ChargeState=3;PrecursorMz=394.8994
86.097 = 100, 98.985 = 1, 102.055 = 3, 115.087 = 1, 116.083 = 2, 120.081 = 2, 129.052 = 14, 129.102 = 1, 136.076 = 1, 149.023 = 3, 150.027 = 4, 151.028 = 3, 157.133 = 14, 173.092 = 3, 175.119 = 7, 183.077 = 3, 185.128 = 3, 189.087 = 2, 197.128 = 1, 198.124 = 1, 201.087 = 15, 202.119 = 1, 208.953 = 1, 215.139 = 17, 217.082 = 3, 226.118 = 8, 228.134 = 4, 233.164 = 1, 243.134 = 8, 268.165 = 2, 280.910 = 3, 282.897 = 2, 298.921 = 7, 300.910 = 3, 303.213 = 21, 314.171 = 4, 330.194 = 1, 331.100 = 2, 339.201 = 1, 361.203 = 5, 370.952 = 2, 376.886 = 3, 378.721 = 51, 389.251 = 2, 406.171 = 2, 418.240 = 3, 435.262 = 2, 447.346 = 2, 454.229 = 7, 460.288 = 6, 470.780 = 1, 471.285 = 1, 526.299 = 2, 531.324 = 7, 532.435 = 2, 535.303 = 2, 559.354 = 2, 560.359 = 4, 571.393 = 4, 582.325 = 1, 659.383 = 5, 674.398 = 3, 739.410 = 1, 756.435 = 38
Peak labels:
* 303.213 = y2
* 418.240 = y3
* 531.324 = y4
* 435.262 = y7^2+
* 201.087 = b2
* 314.171 = b3
* 129.102 = y1-18
* 183.077 = b2-18
* 102.055 = a1
* 173.092 = a2
* 339.201 = internal-LQP
* 86.097 = imm L/I
Likeliest peptide: EALQPLIN[+0.9840]RK (95%)
Modified residues: deamidation on N8; Elemental formula: C52H91N15O16; Mass error: -0.4 ppm; Bond coverage: 5 of 9; From protein: Dedicator of cytokinesis protein 7 (DOCK7, Q96N67); Organism: Homo sapiens; Order not shown by the fragments: E1-A2, Q4-L6, R9-K10

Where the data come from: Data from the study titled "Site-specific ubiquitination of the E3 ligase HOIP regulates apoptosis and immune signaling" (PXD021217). organism=Homo sapiens. Sample conditions: strain: HEK293T; material: cells; extract: GST-linear TUBE pulldown, in-gel tryptic digest. The enzyme used for digestion was trypsin. Instrument = Q Exactive; fragmentation = HCD.